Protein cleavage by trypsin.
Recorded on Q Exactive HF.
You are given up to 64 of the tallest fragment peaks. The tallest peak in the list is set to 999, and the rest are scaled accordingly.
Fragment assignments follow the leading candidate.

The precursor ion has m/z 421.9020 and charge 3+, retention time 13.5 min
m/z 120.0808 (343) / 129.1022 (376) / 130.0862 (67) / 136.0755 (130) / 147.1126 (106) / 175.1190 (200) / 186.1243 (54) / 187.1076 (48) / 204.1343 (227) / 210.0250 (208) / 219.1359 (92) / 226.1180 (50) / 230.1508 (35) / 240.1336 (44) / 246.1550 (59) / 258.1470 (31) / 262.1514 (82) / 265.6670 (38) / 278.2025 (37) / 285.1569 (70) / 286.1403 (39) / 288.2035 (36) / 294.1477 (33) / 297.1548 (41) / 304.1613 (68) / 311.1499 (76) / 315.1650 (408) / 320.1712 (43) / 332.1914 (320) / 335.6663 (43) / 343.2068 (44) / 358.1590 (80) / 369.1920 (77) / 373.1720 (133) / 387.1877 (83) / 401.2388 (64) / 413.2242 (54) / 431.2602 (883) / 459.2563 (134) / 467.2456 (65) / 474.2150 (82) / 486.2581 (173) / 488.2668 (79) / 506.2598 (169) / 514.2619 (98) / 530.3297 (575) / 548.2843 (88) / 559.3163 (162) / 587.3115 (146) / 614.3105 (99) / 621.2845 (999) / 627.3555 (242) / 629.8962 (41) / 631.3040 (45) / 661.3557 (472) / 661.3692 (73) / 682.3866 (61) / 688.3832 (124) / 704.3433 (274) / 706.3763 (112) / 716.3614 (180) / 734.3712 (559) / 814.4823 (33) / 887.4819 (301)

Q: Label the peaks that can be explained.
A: 147.11 -> y1 +K | 204.13 -> y2 +G | 332.19 -> y3 +Q | 431.26 -> y4 +V | 530.33 -> y5 +V | 265.67 -> y5^2 | 887.48 -> y8 +EDI | 506.26 -> b4 | 621.28 -> b5 +D | 311.15 -> b5^2 | 734.37 -> b6 +I | 129.10 -> y1-18 | 130.09 -> y1-17 | 186.12 -> y2-18 | 187.11 -> y2-17 | 315.17 -> y3-17 | 716.36 -> b6-18 | 706.38 -> a6 | 230.15 -> int TK | 285.16 -> int VQG | 358.16 -> int EDI | 373.17 -> int KED | 474.22 -> int TKED | 486.26 -> int KEDI | 120.08 -> Imm-F

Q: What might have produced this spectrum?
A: FTKEDIVVQGK
P(correct): 99%

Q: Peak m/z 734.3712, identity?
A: The peak at m/z 734.3712 is b6: the first 6 residues (FTKEDI), charge 1+.